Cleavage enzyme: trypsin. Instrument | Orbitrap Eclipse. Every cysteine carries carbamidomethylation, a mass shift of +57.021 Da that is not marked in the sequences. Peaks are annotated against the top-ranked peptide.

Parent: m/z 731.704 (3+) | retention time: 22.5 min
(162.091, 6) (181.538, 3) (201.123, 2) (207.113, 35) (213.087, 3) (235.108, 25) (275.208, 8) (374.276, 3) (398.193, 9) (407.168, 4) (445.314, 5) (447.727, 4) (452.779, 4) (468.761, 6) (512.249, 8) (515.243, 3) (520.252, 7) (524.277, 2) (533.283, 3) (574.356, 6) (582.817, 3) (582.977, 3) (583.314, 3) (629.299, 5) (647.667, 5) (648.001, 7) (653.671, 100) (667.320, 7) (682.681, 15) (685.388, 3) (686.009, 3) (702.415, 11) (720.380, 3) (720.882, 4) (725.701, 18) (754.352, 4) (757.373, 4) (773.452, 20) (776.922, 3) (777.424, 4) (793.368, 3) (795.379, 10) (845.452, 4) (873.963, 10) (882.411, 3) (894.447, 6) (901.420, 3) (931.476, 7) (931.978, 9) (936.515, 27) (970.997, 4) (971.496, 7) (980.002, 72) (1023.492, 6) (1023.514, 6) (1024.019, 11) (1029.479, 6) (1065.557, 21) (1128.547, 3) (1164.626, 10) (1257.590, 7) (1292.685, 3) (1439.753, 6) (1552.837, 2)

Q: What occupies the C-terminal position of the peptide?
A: K (lysine).

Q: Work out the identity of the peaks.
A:
207.113: a_2
213.087: internal-PD
235.108: b_2
275.208: y_2
374.276: y_3
407.168: internal-PDGH
445.314: y_4
468.761: y_8 2+
515.243: b_9 2+
520.252: internal-PDGHL
524.277: y_9-H2O 2+
533.283: y_9 2+
574.356: y_5
582.817: y_10 2+
583.314: y_10 2+ isotope
629.299: b_11 2+
653.671: y_17 3+
667.320: internal-PDGHLF
682.681: y_18 3+
685.388: y_6-NH3
702.415: y_6
720.380: y_12 2+
720.882: y_12 2+ isotope
725.701: precursor-H2O 3+
754.352: b_7
773.452: y_7
776.922: y_13 2+
777.424: y_13 2+ isotope
845.452: y_14 2+
873.963: y_15 2+
901.420: b_8
931.476: y_16 2+
931.978: y_16 2+ isotope
936.515: y_8
970.997: y_17-H2O 2+
971.496: y_17-NH3 2+
980.002: y_17 2+
1023.514: y_18 2+
1024.019: y_18 2+ isotope
1029.479: b_9
1065.557: y_9
1128.547: b_10
1164.626: y_10
1257.590: b_11
1292.685: y_11
1439.753: y_12
1552.837: y_13

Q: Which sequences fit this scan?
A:
- FSPDGHLFQVEYAQEAVKK, probability 0.99